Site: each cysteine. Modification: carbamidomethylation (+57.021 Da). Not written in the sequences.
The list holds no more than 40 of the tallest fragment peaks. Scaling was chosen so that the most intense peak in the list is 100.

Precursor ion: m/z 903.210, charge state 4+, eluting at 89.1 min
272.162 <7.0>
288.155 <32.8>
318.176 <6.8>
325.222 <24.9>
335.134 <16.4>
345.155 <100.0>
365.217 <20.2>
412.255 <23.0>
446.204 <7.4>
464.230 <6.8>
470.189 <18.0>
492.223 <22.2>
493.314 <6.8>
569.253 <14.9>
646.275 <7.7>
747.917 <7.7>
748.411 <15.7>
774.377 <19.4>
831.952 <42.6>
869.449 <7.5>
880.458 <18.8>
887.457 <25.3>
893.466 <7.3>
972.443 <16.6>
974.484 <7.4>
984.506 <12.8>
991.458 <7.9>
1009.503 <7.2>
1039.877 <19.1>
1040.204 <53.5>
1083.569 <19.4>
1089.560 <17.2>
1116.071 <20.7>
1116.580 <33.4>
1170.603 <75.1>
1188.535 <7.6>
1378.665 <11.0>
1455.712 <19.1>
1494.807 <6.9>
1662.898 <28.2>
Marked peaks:
412.255 → y4
974.484 → y10
1170.603 → y12
1494.807 → y15
747.917 → y15++
1662.898 → y17
831.952 → y17++
1116.580 → y22++
1040.204 → y30+++
345.155 → b3
492.223 → b4
1378.665 → b12
464.230 → a4
325.222 → int(PVK)
365.217 → int(VPAP)
446.204 → int(PANY)
493.314 → int(PAPVK)
Top candidate: TGWFPANYAEKIPEN[Deamidated]EVPAPVKPVTDSTSAPAPK
Assignment confidence: toss-up, 40%
Lower-ranked matches: TGWFPANYAEKIPENEVPAPVKPVTDSTSAPAPK selected as M+1 - long shot, 10%; TGWFPAN[Deamidated]YAEKIPENEVPAPVKPVTDSTSAPAPK - long shot, 5%
Neutral mass: 3608.811 Da

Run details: The sample comes from Homo sapiens. Sample details: material: cultured cells; fraction: HILIC fraction 14. Proteolysis: trypsin. For these spectra the fragmentation method was HCD.